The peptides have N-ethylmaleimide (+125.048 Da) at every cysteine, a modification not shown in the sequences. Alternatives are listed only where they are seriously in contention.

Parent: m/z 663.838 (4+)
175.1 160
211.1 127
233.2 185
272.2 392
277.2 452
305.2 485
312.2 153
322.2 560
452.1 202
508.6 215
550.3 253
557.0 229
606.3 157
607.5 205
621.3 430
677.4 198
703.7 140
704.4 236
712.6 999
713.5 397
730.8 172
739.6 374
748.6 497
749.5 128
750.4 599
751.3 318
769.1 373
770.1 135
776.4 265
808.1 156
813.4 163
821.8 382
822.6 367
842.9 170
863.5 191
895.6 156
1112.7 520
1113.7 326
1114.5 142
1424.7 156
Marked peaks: 175.1 is y1+ +R, 322.2 is y2+ +F, 550.3 is y4+ +LD, 621.3 is y5+ +A, 750.4 is y6+ +E, 863.5 is y7+ +L, 1112.7 is y19++, 1424.7 is b12+, 712.6 is b12++, 748.6 is b13++ +A, 821.8 is b14++ +F, 895.6 is b15++ +F, 305.2 is y2-NH3+, 272.2 is a2+, 739.6 is b19+++ or b13-H2O++, 813.4 is b14-NH3++ or b14-H2O++, 751.3 is y6+ M+1
Top candidate: (+42.01)-KEELTSHQSQLTAFFLEALDFR
Estimated confidence: 0.70
Precursor neutral mass: 2651.323 Da

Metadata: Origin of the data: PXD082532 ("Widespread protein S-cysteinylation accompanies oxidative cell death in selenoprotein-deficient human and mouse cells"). Species in the dataset: Homo sapiens and Mus musculus. Experimental condition: extract: in-gel tryptic digest. The peptides come from proteins digested with trypsin. Spectra were recorded on Orbitrap Fusion Lumos using HCD fragmentation. The fragment scans are low resolution (about ±0.5 m/z).